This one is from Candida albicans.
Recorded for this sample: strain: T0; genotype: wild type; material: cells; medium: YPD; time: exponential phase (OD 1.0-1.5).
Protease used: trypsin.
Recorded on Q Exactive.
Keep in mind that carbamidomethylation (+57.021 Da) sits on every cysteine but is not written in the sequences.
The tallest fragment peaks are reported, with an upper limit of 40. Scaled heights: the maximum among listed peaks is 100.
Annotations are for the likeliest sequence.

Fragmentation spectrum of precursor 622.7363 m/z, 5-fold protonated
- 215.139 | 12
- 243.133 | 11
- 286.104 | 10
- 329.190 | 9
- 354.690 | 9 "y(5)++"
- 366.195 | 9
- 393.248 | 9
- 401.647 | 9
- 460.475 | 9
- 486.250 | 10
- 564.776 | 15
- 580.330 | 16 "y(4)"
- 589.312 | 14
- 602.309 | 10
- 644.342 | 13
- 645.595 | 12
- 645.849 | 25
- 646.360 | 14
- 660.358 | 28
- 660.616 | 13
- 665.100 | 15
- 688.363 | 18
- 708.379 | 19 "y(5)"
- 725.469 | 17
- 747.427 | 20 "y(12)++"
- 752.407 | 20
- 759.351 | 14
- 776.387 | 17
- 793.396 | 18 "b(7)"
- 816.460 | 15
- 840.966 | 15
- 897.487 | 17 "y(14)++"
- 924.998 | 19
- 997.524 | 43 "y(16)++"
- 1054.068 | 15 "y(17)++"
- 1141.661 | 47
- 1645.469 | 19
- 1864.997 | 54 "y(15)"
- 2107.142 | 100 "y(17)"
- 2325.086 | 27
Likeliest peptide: NINIHSNPIIEANWDKSLTLKQNYKR (0.90)
Monoisotopic mass: 3108.6469 Da
Precursor mass error: -0.6 ppm
Cleavages seen: 8 of 25
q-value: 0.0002
Protein: Nucleolar protein 16 (NOP16, Q59YD8)
Location: 27-52
Organism: Candida albicans
Precursor neutral mass: 3108.645 Da